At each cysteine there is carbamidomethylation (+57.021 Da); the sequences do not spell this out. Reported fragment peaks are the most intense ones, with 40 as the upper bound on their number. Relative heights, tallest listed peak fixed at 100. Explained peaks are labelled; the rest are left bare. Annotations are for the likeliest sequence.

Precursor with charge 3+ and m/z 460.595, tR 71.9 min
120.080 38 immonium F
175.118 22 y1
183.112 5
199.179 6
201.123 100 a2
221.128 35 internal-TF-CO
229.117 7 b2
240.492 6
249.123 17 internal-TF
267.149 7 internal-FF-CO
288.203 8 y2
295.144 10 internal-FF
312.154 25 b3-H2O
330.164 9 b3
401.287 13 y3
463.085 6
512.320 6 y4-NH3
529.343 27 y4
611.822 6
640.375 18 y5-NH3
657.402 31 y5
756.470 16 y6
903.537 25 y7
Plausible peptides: {"DITFFVQQLLR": "near certain"}
Chemical formula: C65H102N16O17 | Monoisotopic mass: 1378.7609 Da | Cleavages seen: 9 of 10 | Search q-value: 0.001 | Residues the ladder does not order: D1-I2

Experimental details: The protease here was trypsin. Which instrument? Orbitrap Fusion Lumos.